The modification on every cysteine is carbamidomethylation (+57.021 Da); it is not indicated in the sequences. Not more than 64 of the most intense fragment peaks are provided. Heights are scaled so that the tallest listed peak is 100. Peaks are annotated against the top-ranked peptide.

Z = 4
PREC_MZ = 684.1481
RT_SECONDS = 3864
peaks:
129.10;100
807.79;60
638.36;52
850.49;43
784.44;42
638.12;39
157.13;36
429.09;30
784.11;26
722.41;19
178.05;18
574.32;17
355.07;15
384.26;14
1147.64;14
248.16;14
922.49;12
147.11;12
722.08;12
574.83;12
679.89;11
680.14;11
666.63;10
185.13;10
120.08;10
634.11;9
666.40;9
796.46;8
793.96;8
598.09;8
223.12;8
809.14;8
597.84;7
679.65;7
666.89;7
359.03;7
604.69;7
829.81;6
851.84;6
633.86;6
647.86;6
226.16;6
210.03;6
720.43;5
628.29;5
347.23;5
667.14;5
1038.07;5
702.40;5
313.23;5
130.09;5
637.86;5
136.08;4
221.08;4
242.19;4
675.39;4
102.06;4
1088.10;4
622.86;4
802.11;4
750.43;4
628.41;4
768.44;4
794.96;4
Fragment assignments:
  102.06 E immonium
  120.08 F immonium
  129.10 y1-H2O
  130.09 y1-NH3
  147.11 y1
  157.13 a2
  185.13 b2
  226.16 int. PK
  242.19 int. LK
  248.16 y2
  313.23 b3
  347.23 y3
  384.26 b4
  574.32 y10++
  604.69 b16+++
  638.12 y22++++
  638.36 y22++++ isotope
  647.86 y11++
  679.65 p-H2O++++
  679.89 p-NH3++++
  680.14 p-NH3++++ isotope
  720.43 b13++
  722.08 y19+++
  722.41 y6
  784.11 y20+++
  784.44 y20+++ isotope
  793.96 b14++
  796.46 b21+++
  807.79 y21+++
  850.49 y22+++
  922.49 y8
  1147.64 y10
Assignment: ALKAWSVARLSQKFPKAEFVEVTK 90%
PTMs: none; Elemental formula: C128H205N33O33; Theoretical neutral mass: 2732.5378 Da; Matched intensity: 73%; Cleavages seen: 11 of 23; Protein match: Albumin (ALB, P02769); Location: 233-256; Taxon: Bos taurus

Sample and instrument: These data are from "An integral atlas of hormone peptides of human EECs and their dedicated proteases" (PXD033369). Sample species: Homo sapiens. Conditions of this sample: genotype: wild type. No protease was used to prepare these peptides. The data come from Orbitrap Exploris 480.